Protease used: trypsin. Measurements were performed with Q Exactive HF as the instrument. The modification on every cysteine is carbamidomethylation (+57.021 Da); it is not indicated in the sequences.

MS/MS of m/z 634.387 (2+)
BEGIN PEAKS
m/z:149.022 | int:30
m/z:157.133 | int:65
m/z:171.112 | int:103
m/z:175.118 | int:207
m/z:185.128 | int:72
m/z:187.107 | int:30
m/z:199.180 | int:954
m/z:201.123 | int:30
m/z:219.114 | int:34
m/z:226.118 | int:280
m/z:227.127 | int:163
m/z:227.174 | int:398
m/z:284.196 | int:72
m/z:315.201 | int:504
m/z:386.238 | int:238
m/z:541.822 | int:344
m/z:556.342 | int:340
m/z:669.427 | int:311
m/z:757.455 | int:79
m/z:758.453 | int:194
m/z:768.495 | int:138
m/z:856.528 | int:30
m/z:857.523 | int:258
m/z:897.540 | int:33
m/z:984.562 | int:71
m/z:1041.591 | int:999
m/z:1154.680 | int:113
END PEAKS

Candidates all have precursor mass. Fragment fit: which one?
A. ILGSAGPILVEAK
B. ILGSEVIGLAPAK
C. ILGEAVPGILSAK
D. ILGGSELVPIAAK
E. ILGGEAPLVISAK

The answer is ILGSEVIGLAPAK, option B. Matched b and y ions stand at 6 for A, 11 for B, 5 for C, 5 for D and 5 for E.

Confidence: very high, 99%
Identified fragments: LA-CO internal (157.133), LG internal (171.112), LA internal (185.128), a2 (199.180), y2-NH3 (201.123), b2 (227.174), b3 (284.196), y3 (315.201), y4 (386.238), y6 (556.342), y7 (669.427), y8 (768.495), y9 (897.540), y10 (984.562), y11 (1041.591), y12 (1154.680)